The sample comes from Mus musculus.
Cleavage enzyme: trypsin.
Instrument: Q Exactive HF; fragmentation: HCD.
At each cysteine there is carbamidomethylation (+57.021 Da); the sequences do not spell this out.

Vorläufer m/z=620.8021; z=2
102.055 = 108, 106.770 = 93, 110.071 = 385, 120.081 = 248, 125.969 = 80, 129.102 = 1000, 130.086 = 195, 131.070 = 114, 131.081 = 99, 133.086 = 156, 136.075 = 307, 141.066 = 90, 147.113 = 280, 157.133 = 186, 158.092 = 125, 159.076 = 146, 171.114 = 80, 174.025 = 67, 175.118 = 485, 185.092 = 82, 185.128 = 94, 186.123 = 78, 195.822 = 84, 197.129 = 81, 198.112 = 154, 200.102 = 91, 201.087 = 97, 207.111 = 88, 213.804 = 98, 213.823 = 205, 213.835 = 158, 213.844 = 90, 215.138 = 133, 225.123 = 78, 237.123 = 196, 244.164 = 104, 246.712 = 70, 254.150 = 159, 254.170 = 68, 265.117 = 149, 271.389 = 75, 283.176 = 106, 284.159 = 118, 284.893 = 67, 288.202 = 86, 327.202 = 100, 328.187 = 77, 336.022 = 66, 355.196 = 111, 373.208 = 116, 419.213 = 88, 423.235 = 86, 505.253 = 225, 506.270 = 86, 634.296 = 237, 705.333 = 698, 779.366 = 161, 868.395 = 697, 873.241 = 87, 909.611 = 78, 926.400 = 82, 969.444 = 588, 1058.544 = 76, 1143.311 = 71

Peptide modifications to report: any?
No reportable modification.

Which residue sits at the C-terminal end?
Arginine, symbol R.

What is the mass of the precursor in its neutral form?
1239.590 Da; that is (m/z − 1.00728) times 2.

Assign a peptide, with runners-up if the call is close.
ASLTYAEAQMR
Confidence: 99%

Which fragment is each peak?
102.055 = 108 E immonium, 106.770 = 93 ?, 110.071 = 385 ?, 120.081 = 248 ?, 125.969 = 80 ?, 129.102 = 1000 ?, 130.086 = 195 ?, 131.070 = 114 ?, 131.081 = 99 a2, 133.086 = 156 ?, 136.075 = 307 Y immonium, 141.066 = 90 b2-H2O, 147.113 = 280 ?, 157.133 = 186 ?, 158.092 = 125 y1-NH3, 159.076 = 146 b2, 171.114 = 80 ?, 174.025 = 67 ?, 175.118 = 485 y1, 185.092 = 82 ?, 185.128 = 94 ?, 186.123 = 78 ?, 195.822 = 84 ?, 197.129 = 81 ?, 198.112 = 154 ?, 200.102 = 91 ?, 201.087 = 97 ?, 207.111 = 88 ?, 213.804 = 98 ?, 213.823 = 205 ?, 213.835 = 158 ?, 213.844 = 90 ?, 215.138 = 133 ?, 225.123 = 78 ?, 237.123 = 196 ?, 244.164 = 104 a3, 246.712 = 70 ?, 254.150 = 159 b3-H2O, 254.170 = 68 ?, 265.117 = 149 ?, 271.389 = 75 ?, 283.176 = 106 ?, 284.159 = 118 ?, 284.893 = 67 ?, 288.202 = 86 ?, 327.202 = 100 ?, 328.187 = 77 ?, 336.022 = 66 ?, 355.196 = 111 b4-H2O, 373.208 = 116 b4, 419.213 = 88 ?, 423.235 = 86 ?, 505.253 = 225 y4, 506.270 = 86 ?, 634.296 = 237 y5, 705.333 = 698 y6, 779.366 = 161 ?, 868.395 = 697 y7, 873.241 = 87 ?, 909.611 = 78 ?, 926.400 = 82 ?, 969.444 = 588 y8, 1058.544 = 76 ?, 1143.311 = 71 ?

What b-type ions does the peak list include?
b2 and b4.

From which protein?
Exosome complex exonuclease RRP44 (Dis3, Q9CSH3), residues 586 to 596.

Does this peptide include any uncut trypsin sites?
Missed sites: 0.

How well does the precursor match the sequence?
m/z calculated: 620.8032. Resulting error: -1.7 ppm.